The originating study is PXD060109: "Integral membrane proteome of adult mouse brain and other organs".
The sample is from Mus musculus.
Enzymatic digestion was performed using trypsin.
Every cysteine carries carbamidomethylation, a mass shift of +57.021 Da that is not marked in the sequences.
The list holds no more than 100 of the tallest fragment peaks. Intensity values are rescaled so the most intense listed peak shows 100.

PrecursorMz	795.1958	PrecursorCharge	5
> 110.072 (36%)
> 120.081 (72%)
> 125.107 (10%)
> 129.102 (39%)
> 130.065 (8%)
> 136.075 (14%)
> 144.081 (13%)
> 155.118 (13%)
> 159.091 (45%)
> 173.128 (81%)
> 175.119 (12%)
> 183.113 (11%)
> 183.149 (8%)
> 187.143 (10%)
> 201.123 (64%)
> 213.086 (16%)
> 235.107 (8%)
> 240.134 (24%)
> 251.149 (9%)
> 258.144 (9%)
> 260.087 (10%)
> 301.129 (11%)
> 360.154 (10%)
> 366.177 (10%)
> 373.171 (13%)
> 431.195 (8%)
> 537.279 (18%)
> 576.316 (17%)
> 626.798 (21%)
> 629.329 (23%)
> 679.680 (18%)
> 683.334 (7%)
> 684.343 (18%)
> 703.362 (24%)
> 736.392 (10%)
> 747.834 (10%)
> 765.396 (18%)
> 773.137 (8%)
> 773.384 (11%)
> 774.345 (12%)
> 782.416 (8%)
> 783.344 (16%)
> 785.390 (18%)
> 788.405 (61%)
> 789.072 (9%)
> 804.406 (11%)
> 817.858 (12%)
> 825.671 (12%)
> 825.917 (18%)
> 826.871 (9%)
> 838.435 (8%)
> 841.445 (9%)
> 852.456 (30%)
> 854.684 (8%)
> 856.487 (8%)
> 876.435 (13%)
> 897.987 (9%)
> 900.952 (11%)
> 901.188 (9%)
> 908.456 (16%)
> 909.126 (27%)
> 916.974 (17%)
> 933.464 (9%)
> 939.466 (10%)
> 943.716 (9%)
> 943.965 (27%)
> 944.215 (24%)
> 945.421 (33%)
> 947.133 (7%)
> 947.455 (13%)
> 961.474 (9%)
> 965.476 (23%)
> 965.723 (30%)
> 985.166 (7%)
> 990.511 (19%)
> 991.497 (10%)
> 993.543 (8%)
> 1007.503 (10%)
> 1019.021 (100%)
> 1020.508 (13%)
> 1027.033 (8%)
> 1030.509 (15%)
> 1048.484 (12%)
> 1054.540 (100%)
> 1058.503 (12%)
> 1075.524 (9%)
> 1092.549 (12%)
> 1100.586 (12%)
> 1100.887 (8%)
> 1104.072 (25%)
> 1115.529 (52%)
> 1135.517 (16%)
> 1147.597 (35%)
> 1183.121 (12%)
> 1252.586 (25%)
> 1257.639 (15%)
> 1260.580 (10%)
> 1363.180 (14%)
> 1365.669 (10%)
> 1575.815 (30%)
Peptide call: LSGDWNPLHIDPDFASVAGFEKPILHGLCTFGFSAR (prob. 99%)
Modified residues: only the fixed ones
Chemical formula: C183H267N47O51S
Calculated monoisotopic mass: 3970.9465 Da
Matched intensity: 65%
Backbone bonds with an ion: 24 of 35
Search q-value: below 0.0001
Source protein: Peroxisomal multifunctional enzyme type 2 (Hsd17b4, P51660)
Protein's organism: Mus musculus
Measured neutral mass: 3970.943 Da
Peak identities: 1019.021 y18²⁺; 1054.540 y19²⁺; 173.128 a2; 120.081 immonium F; 201.123 b2; 788.405 y14²⁺; 1115.529 y10; 159.091 immonium W; 110.072 immonium H; 1147.597 y21²⁺; 945.421 y8; 852.456 y15²⁺; 1575.815 y14; 1252.586 y11; 1104.072 y20²⁺; 703.362 y19³⁺; 240.134 b3-H2O; 626.798 y11²⁺; 990.511 y17²⁺; 537.279 y5; 684.343 y6; 679.680 y18³⁺; 785.390 y7; 765.396 y21³⁺; 916.974 y16²⁺; 576.316 internal-PLHID; 213.086 internal-DP; 908.456 y16-NH3²⁺; 1030.509 y28³⁺; 373.171 b4; 876.435 y24³⁺; 1058.503 y9; 175.119 y1; 1183.121 y22²⁺; 301.129 internal-WN; 183.113 b2-H2O; 1365.669 y12; 736.392 y20³⁺; 260.087 internal-SGD; 360.154 internal-PDF; 366.177 internal-HID; 258.144 b3; 251.149 internal-LH; 789.072 y22³⁺; 431.195 internal-PDFA; 235.107 internal-FS; 683.334 y12²⁺; 947.133 y26³⁺